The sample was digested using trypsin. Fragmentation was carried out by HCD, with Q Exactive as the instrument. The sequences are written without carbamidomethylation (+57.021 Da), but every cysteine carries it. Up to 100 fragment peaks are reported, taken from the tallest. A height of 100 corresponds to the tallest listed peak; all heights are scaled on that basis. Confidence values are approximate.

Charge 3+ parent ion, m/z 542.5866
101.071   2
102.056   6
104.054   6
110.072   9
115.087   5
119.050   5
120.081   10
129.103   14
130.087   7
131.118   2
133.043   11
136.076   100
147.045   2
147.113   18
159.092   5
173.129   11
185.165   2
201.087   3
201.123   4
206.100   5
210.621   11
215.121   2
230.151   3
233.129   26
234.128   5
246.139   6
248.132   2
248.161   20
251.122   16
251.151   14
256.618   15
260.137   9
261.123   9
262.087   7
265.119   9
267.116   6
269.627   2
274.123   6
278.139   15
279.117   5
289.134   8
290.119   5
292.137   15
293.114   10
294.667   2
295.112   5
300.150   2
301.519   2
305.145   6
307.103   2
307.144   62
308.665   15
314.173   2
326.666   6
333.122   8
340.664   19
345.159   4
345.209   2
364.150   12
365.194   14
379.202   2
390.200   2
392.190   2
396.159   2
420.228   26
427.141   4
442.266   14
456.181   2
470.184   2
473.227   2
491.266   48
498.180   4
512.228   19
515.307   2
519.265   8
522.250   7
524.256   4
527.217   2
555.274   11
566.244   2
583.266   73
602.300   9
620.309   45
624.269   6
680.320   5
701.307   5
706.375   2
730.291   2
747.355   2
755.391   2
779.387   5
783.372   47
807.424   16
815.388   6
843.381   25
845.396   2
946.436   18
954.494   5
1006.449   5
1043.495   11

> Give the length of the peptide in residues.
13 amino acid residues.

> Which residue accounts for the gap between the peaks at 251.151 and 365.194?
The gap comes to 114.043. The residue that fits is asparagine (N), residue mass 114.043.

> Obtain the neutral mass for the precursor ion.
1624.738 Da; that is (m/z − 1.00728) times 3.

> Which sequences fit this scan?
LHNM(+15.99)APYYEALCK
ID confidence: firm

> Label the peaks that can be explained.
136.076  immonium Y
583.266  b5
307.144  y2
491.266  y4
783.372  y6
620.309  y5
420.228  y3
233.129  int(PY-28)
843.381  b7
512.228  b4
340.664  b6^2
946.436  y7
147.113  y1
292.137  b5^2
256.618  b4^2
365.194  b3
129.103  y1-18
251.151  b2
364.150  int(YEA)
555.274  a5
133.043  immonium C(cam)
1043.495  y8
293.114  int(YE)
602.300  y5-18
110.072  immonium H
261.123  int(PY)
265.119  int(YE-28)
289.134  y2-18
333.122  int(NM(+15.99)A)
130.087  y1-17
262.087  int(NM(+15.99))
522.250  y8^2
815.388  a7
104.054  immonium M
274.123  int(LC)
102.056  immonium E
246.139  y4^2
624.269  int(PYYEA)
290.119  y2-17
779.387  b7-64
680.320  b6
1006.449  b8
345.159  int(ALC)
201.087  int(EA)
470.184  int(HNM(+15.99)A)
566.244  b5-17
314.173  int(EAL)
527.217  int(YYEA)
392.190  y6^2
456.181  int(YYE)
Further peaks fit a co-eluting peptide: MFTTYPPTK, 2+, precursor 543.27. Ions: y2 248.161, b2 279.117, y4 442.266, y6 706.375, y7 807.424, y8 954.494